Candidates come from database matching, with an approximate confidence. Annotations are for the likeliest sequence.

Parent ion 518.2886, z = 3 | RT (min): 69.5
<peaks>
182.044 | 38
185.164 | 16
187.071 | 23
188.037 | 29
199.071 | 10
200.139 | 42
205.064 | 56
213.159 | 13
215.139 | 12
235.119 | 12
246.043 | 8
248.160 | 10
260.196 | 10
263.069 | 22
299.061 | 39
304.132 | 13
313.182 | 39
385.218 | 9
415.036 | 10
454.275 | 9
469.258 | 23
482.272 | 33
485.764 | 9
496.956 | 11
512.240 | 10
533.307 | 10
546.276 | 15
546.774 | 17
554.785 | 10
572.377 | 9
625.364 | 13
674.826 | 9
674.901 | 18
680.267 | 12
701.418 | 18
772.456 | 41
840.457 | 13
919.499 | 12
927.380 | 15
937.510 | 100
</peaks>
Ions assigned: 248.160 (y2); 385.218 (y3); 482.272 (y4); 840.457 (y8); 937.510 (y9); 469.258 (y9²⁺); 533.307 (y10²⁺); 625.364 (y12²⁺); 674.901 (y13²⁺); 205.064 (b2); 304.132 (b3); 919.499 (y9-H2O); 496.956 (p-CH4SO³⁺)
Proposed peptide: GM(+15.99)VIAKPGSITPHTK, 0.99
Modifications: oxidation on M2
Calculated mass: 1551.8443 Da
Share of listed intensity explained: 39%
Bond coverage: 8 of 14
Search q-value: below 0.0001
Source protein: Elongation factor Tu (tuf, Q8KAH0)
Residues: 289-303
Organism: Chlorobaculum tepidum
Precursor neutral mass: 1551.844 Da

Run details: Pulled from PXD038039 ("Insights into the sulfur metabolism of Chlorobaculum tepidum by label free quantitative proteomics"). The sample analysed here came from Chlorobaculum tepidum TLS. Sample details: material: whole cell lysate; time: 40 hours post incubation. Enzyme used for proteolysis: trypsin. Note that fragmentation was by HCD.